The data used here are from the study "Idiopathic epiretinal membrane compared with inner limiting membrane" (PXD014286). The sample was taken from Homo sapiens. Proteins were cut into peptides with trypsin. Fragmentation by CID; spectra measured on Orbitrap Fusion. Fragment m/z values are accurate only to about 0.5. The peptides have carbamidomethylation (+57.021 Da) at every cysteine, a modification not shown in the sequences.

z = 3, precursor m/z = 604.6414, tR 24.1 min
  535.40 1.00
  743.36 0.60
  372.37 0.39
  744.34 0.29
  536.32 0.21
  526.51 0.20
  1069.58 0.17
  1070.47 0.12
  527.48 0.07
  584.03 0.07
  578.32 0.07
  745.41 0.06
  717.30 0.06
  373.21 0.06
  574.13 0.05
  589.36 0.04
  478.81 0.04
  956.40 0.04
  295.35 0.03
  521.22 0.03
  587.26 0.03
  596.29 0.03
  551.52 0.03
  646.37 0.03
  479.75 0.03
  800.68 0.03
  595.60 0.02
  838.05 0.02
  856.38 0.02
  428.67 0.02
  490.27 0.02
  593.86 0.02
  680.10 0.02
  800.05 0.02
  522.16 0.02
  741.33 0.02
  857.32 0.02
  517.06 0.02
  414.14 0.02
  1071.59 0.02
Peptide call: GRP[Oxidation]GTP[Oxidation]GTAEIPGPP[Oxidation]GFR, long shot, 30%; another sequence or form, likely, 70%
Neutral mass: 1810.902 Da
Marked peaks:
m/z 589.36: y5
m/z 295.35: y5^2+
m/z 646.37: y6
m/z 372.37: y7^2+
m/z 856.38: y8
m/z 800.05: y16^2+
m/z 956.40: b10
m/z 478.81: b10^2+
m/z 1069.58: b11
m/z 535.40: b11^2+
m/z 584.03: b12^2+
m/z 717.30: b15^2+
m/z 526.51: b11-18^2+
m/z 743.36: y7 or y15^2+
m/z 1070.47: b11 isotope